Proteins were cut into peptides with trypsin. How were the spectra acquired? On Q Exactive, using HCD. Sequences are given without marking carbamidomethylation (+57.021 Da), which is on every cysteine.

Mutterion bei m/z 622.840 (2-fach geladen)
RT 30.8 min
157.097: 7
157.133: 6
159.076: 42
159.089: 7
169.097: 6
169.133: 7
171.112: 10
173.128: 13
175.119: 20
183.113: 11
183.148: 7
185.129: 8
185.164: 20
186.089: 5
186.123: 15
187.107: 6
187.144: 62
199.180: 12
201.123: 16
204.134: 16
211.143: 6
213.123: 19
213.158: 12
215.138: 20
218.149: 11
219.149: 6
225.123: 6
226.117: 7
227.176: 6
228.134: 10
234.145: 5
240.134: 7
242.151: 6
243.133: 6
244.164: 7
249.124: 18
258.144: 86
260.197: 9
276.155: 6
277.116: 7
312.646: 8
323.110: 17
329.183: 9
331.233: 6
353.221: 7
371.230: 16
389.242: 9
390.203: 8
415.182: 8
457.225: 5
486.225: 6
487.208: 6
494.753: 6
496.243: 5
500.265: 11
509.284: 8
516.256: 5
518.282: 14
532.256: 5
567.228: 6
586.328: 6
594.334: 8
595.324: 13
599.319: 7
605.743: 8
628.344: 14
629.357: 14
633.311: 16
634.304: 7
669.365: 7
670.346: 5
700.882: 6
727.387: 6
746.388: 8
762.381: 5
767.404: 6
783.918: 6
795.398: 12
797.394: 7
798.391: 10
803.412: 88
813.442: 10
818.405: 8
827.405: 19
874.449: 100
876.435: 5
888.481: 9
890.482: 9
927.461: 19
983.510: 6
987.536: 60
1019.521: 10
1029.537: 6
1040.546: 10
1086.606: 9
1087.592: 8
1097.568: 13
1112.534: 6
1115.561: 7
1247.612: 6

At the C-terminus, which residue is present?
Lysine (K)

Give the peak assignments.
276.16 [y(2)], 389.24 [y(3)], 518.28 [y(4)], 633.31 [y(5)], 746.39 [y(6)], 803.41 [y(7)], 874.45 [y(8)], 987.54 [y(9)], 1086.61 [y(10)], 159.08 [b(2)], 258.14 [b(3)], 371.23 [b(4)], 500.27 [y(4)-18], 240.13 [b(3)-18], 353.22 [b(4)-18], 242.15 [internal-LAG], 415.18 [internal-GIDE]

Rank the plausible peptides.
SAVLAGIDELEK - almost certain, 99%